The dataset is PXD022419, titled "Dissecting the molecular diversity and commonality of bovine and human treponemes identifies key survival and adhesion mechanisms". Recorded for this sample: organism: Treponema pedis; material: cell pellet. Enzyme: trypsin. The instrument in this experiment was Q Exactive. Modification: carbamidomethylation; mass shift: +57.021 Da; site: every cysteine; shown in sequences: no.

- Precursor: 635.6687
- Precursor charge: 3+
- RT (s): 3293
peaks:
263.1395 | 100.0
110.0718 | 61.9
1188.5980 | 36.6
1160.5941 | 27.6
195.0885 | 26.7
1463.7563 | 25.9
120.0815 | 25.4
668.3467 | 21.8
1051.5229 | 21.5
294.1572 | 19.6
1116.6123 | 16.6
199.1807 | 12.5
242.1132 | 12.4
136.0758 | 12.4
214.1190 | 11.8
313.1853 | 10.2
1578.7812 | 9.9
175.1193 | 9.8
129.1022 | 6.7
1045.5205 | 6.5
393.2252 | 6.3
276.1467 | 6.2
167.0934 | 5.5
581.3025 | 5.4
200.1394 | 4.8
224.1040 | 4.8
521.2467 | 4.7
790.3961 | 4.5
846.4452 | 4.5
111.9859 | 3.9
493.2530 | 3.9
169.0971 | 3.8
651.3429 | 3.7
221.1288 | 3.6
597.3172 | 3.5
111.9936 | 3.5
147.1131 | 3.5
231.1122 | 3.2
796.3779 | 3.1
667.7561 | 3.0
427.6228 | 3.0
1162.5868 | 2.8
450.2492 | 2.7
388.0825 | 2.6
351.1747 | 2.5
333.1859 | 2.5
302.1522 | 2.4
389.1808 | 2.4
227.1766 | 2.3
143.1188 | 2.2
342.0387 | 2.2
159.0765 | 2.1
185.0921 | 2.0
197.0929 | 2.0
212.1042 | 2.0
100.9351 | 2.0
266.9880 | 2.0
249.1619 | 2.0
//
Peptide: VNLDAFEPLYRPDLSR
Confidence: low, 60%
Close rivals: VNLDAFEPIYRPDLSR (very low, 30%)
The sequence fits with Ile and with Leu.
Precursor neutral mass: 1903.984 Da
Peak annotations (best match):
mz,ion
120.0815,immonium F
136.0758,immonium Y
175.1193,y_1
197.0929,b_2-NH3
214.1190,b_2
294.1572,y_5++
651.3429,b_11-NH3++
846.4452,y_14++
1116.6123,y_9
1162.5868,b_10
1463.7563,y_12
1578.7812,y_13